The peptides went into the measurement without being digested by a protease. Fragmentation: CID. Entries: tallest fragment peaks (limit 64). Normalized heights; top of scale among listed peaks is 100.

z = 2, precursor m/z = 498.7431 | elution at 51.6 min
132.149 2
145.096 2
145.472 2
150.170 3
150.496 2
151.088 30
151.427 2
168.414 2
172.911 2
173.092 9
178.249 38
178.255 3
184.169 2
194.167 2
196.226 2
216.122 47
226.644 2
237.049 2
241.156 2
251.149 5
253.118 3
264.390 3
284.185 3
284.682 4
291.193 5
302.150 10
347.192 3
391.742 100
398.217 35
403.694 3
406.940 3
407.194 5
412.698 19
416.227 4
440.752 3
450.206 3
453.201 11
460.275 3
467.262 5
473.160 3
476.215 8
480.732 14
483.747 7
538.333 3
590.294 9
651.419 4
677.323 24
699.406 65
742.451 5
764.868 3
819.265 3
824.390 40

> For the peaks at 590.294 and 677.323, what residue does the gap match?
Between the peaks lies a gap of 87.029, matching serine (S), for which the residue mass is 87.032.

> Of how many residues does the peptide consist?
Residue count: 9.

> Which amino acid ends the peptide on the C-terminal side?
F, phenylalanine.

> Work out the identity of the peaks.
y2 +SF (253.118), y5 +SIH (590.294), y6 +S (677.323), y7 +F (824.390), y7(2+) (412.698), b2 +AT (173.092), b4 +FS (407.194), y7-H2O(2+) (403.694), b3-H2O (302.150), b5-H2O (476.215), a2 (145.096)

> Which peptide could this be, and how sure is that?
ATFSSIHSF
Confidence in the match: high, 99%

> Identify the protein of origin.
Perilipin-3 (PLIN3, O60664), residues 371 to 379.

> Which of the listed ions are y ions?
y2, y5, y6 and y7.